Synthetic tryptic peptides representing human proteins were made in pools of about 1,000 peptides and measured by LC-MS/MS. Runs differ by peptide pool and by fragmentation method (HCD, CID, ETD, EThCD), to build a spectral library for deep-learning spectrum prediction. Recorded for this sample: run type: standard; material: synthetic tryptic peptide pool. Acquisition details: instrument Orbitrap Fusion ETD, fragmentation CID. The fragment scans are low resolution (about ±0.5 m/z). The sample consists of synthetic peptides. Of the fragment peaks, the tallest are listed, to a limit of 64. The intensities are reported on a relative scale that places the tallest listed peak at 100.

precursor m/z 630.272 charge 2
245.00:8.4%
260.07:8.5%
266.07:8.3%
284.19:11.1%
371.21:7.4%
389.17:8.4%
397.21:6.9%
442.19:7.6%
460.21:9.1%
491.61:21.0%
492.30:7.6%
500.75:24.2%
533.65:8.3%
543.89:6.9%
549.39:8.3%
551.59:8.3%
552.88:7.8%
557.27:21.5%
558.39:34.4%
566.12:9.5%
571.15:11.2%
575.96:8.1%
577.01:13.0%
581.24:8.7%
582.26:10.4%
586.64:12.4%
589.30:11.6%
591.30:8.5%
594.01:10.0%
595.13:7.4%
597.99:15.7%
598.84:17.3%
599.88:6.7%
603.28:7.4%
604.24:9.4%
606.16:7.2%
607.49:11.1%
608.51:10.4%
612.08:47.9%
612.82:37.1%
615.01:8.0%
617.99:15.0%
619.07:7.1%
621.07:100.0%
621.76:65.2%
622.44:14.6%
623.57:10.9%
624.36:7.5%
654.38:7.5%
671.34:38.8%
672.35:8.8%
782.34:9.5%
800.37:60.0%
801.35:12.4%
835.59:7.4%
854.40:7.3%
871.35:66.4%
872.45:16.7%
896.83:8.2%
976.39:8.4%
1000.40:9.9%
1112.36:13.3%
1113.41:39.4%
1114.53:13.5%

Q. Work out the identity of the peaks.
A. 284.19 (y2 +HK); 397.21 (y3 +I); 557.27 (y4 +C[Carbamidomethyl]); 671.34 (y5 +N); 800.37 (y6 +E); 871.35 (y7 +A); 1000.40 (y8 +E); 500.75 (y8++); 558.39 (y9++ +D); 260.07 (b3 +SGD); 389.17 (b4 +E); 460.21 (b5 +A); 589.30 (b6 +E); 976.39 (b9 +NC[Carbamidomethyl]I); 1113.41 (b10 +H); 266.07 (y2-H2O); 654.38 (y5-NH3); 782.34 (y6-H2O); 854.40 (y7-NH3); 371.21 (b4-H2O); 442.19 (b5-H2O); 571.15 (b6-H2O); 621.07 (p-H2O++); 672.35 (y5 13C); 801.35 (y6 13C); 872.45 (y7 13C); 1114.53 (b10 13C)

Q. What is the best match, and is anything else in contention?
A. SGDEAENC[Carbamidomethyl]IHK
Certainty: almost certain